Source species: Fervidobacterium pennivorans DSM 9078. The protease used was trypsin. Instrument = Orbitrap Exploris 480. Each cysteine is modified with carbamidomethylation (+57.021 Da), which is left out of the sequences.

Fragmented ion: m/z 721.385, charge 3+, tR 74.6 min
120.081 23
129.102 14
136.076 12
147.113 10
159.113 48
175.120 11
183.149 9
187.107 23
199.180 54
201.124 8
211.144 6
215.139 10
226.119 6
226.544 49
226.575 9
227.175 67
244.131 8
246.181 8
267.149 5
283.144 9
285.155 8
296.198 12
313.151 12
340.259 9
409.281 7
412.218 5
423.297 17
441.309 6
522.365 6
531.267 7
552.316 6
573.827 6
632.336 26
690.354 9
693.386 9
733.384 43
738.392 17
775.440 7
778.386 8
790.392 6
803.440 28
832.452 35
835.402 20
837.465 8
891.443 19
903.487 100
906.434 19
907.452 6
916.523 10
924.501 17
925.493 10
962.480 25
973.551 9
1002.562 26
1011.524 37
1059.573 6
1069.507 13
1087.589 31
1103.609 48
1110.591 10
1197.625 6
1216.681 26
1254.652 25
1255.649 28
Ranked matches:
- ISRFEGLIGNIATNDTVDVK, probability 0.99
Mods: none | Share of listed intensity explained: 17% | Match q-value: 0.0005 | Source protein: S-layer protein (Ferpe_0956, H9UC23) | Protein positions: 802-821
Peak annotations:
* 147.11 = y1
* 246.18 = y2
* 790.39 = y7
* 891.44 = y8
* 962.48 = y9
* 201.12 = b2
* 690.35 = b6
* 803.44 = b7
* 916.52 = b8
* 973.55 = b9
* 1087.59 = b10
* 129.10 = y1-H2O
* 120.08 = immonium F
Probably mixed in: LIITVAVTGAEVTR [z=2] - y1 175.12, b2 227.18, b3 340.26, b4 441.31, y6 632.34, y7 733.38, y8 832.45, y9 903.49, y10 1002.56, y11 1103.61, y12 1216.68